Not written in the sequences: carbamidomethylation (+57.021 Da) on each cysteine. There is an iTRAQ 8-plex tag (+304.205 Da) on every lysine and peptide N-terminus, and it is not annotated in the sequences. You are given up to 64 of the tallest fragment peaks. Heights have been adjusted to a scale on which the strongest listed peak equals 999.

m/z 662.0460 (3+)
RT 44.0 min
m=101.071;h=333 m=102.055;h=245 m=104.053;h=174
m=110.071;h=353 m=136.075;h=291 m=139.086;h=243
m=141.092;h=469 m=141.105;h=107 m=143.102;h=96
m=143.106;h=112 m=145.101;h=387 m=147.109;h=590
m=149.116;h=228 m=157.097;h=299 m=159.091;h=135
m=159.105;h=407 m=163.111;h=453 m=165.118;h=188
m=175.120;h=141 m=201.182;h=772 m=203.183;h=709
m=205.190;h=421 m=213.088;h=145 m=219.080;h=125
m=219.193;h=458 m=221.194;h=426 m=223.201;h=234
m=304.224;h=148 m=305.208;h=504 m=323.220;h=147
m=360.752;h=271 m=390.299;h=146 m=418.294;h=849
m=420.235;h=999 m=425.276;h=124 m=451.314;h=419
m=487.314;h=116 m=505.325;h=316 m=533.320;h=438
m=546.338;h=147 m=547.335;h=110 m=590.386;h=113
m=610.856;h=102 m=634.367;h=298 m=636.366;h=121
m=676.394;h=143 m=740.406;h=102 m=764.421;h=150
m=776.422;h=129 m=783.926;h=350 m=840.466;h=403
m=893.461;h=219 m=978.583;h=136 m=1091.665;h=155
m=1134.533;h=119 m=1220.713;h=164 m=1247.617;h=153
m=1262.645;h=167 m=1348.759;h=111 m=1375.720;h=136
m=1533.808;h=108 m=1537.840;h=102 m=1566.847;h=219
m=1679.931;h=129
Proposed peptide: ISMQELEELRK
Posterior probability: 99%
Modifications: only the fixed ones
Chemical formula: C72[13C]14H150N22[15N]2O26S
Mass error: -6.2 ppm
Stretches of unproven order: L9-R10
Peak identities: 451.314 y1, 360.752 y3++, 425.276 y4++, 978.583 y5, 1091.665 y6, 546.338 y6++, 1220.713 y7, 610.856 y7++, 1348.759 y8, 740.406 y9++, 1566.847 y10, 783.926 y10++, 418.294 b1, 505.325 b2, 636.366 b3, 764.421 b4, 893.461 b5, 1533.808 b10, 590.386 y2-NH3, 487.314 b2-H2O, 1247.617 b8-NH3, 390.299 a1, 101.071 Q immonium, 102.055 E immonium, 104.053 M immonium, 305.208 cleaved tag

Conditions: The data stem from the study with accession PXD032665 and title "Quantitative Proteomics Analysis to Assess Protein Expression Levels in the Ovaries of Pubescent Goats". The sample was sourced from Capra hircus. The proteins underwent trypsin digestion. The peptides were measured on Q Exactive HF.